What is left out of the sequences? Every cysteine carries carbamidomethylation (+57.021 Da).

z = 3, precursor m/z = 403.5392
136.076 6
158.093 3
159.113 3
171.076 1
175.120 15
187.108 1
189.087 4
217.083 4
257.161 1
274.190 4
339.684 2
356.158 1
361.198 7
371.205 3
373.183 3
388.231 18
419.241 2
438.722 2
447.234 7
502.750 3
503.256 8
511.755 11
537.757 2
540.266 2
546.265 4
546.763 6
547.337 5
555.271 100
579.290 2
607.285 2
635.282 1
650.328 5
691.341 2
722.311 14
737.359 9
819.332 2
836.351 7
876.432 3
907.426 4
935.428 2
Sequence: VSERSFDNVR
Match confidence: near certain
Precursor mass error: +1.0 ppm
Bond coverage: 9 of 9
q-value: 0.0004
Measured neutral mass: 1207.596 Da
Specificity: one end was not made by the enzyme
Fragment assignments: 555.27 y(9) 2+; 388.23 y(3); 175.12 y(1); 511.76 y(8) 2+; 737.36 y(6); 503.26 y(4); 447.23 y(7) 2+; 546.76 y(9)-NH3 2+; 650.33 y(5); 189.09 int. SE-CO; 274.19 y(2); 217.08 int. SE; 546.27 y(9)-H2O 2+; 907.43 a(8); 159.11 a(2); 876.43 y(7)-NH3; 371.21 y(3)-NH3; 158.09 y(1)-NH3; 373.18 int. SER; 502.75 y(8)-H2O 2+; 935.43 b(8); 438.72 y(7)-NH3 2+; 257.16 y(2)-NH3; 187.11 b(2)

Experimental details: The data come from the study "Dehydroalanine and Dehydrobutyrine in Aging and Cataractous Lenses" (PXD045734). Material from Homo sapiens was analysed. The study quantifies dehydroalanine and dehydrobutyrine modifications on human lens proteins as a function of donor age and age-related nuclear cataract. Lenses from donors of different age groups, with or without cataract, were dissected into regions and fractionated by solubility before label-free proteomics. Peptides were generated by digestion with trypsin. Mass spectrometer: Q Exactive. Fragmentation method: HCD.